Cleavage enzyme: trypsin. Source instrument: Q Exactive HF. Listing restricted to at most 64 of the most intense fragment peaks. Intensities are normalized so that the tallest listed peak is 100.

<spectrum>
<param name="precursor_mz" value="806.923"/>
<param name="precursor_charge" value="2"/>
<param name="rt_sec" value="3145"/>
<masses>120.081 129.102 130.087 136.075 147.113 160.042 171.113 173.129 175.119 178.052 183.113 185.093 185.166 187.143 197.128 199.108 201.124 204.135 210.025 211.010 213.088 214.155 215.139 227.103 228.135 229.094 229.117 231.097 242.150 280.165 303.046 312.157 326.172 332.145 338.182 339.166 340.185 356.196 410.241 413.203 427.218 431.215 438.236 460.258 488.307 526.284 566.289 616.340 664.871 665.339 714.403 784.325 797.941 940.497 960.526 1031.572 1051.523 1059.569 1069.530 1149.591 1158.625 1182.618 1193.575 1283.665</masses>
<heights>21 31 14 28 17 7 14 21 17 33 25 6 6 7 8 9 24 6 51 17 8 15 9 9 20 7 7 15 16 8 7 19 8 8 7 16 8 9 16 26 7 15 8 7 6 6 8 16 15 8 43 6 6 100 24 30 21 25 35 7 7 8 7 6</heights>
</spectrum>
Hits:
1. VTETIEPEPELVEK	0.99
Elemental formula: C71H117N15O27 | Monoisotopic mass: 1611.8243 Da | Cleavages seen: 8 of 13 | Observed mass: 1611.831 Da
Assigned peaks:
129.102: y(1)-H2O
130.087: y(1)-NH3
147.113: y(1)
173.129: a(2)
183.113: b(2)-H2O
201.124: b(2)
312.157: b(3)-H2O
332.145: TET internal
340.185: IEP internal
413.203: b(4)-H2O
431.215: b(4)
488.307: y(4)
526.284: b(5)-H2O
714.403: y(6)
940.497: y(8)
1051.523: y(9)-H2O
1069.530: y(9)
1182.618: y(10)
1283.665: y(11)